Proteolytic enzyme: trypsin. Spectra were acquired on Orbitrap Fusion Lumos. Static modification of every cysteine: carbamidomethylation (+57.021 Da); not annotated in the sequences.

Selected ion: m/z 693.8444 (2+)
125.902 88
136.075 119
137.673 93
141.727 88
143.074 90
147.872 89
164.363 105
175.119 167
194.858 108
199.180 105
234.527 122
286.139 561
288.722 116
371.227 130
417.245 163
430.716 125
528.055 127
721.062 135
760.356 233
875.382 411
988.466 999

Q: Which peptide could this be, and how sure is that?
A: GDLILDNNDLER
ID confidence: very strong, 99%

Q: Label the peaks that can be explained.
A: 175.119 y1, 286.139 b3, 417.245 y3, 760.356 y6, 875.382 y7, 988.466 y8